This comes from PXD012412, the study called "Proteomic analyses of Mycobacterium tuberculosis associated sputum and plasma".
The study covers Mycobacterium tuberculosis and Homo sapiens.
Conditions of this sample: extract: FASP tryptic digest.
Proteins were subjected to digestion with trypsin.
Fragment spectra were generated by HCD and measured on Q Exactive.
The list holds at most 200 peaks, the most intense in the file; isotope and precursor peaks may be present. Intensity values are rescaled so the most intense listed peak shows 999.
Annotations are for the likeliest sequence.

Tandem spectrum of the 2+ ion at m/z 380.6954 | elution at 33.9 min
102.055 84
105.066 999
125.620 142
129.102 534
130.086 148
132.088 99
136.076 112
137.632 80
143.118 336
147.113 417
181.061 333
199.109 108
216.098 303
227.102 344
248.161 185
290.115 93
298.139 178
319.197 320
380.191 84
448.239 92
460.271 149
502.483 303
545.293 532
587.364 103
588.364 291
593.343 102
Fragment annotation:
102.055	immonium E
129.102	y1-H2O
130.086	y1-NH3
147.113	y1
216.098	b2
248.161	y2
298.139	PEA internal
319.197	y3
448.239	y4
545.293	y5
Best hit: SQPEATK
Assignment confidence: secure, 99%
Mods: none | Molecular formula: C31H53N9O13 | Calculated monoisotopic mass: 759.3763 Da | Matched intensity: 43% | Precursor neutral mass: 759.376 Da | Cleavage: one end was not made by the enzyme